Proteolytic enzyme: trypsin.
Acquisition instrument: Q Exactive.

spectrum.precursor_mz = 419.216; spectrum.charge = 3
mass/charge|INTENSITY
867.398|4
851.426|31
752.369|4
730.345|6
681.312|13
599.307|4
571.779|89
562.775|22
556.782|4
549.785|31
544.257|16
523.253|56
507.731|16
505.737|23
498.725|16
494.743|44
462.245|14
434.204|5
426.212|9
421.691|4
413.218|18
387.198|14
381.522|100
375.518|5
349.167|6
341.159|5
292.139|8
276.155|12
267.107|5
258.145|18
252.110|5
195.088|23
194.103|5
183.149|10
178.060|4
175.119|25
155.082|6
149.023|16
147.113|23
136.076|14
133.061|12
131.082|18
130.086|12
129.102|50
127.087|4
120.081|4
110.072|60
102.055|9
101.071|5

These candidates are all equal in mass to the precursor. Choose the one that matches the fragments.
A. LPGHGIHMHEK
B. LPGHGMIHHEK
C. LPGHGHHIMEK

The peptide is LPGHGIHMHEK (A). Matched b and y ions stand at 12 for A, 9 for B and 9 for C.

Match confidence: very high, 99%
Peak annotations:
381.522	y10+++
571.779	y10++
110.072	imm(H)
523.253	y9++
129.102	y1-H2O
494.743	y8++
851.426	y7
147.113	y1
195.088	int GH
562.775	y10-H2O++
258.145	y2-H2O
413.218	y3
544.257	y4
462.245	b5
681.312	y5
130.086	y1-NH3
276.155	y2
183.149	a2
102.055	imm(E)
426.212	y7++
292.139	int PGH
155.082	int PG
252.110	int GHG
267.107	int HE
341.159	y5++
127.087	int PG-CO
599.307	int PGHGIH